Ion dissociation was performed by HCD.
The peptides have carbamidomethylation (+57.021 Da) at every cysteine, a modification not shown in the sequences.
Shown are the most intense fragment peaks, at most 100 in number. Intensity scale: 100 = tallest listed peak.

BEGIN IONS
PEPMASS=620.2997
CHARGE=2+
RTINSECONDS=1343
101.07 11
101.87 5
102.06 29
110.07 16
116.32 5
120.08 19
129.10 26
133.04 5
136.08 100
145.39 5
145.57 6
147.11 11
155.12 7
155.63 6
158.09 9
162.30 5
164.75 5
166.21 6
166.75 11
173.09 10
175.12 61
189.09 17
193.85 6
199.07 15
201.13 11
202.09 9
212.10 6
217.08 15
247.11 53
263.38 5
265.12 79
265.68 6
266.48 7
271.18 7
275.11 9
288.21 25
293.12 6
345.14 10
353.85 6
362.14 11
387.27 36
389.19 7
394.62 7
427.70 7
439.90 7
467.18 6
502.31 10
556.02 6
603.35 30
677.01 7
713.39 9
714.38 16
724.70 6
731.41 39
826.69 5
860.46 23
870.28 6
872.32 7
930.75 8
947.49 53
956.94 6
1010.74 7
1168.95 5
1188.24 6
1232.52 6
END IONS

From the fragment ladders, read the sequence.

A precursor at m/z 620.2997 with charge 2+ means a neutral mass of 1238.585 Da.

y ladder from the C-terminus, baseline water + proton = 19.018:
y1 175.12: +156.10 = R
y2 288.21: +113.09 = L/I
y3 387.27: +99.06 = V
y4 502.31: +115.04 = D
y5 603.35: +101.04 = T
y6 731.41: +128.06 = Q
y7 860.46: +129.05 = E
y8 947.49: +87.03 = S
Last y -> MH+ (whole peptide): 292.10 = possibly E + Y (order not shown)

So far the sequence reads <gap 292.10>SEQTDVLR, with masses in place of the unread parts. L = Leu or Ile.

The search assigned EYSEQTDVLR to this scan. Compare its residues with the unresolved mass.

292.10 Da is EY, whose residues add up to 292.106.
Peptide mass: 1238.578 Da (calculated).

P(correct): 99%
Interpreted peaks: 136.08: immonium Y, 265.12: a2, 175.12: y1, 947.49: y8, 731.41: y6, 387.27: y3, 603.35: y5, 102.06: a1, 288.21: y2, 860.46: y7, 189.09: internal SE-CO, 714.38: y6-NH3, 199.07: internal SE-H2O, 217.08: internal SE, 362.14: b3-H2O, 101.07: immonium Q, 345.14: internal SEQ, 502.31: y4, 275.11: b2-H2O, 158.09: y1-NH3, 713.39: y6-H2O, 271.18: y2-NH3, 293.12: b2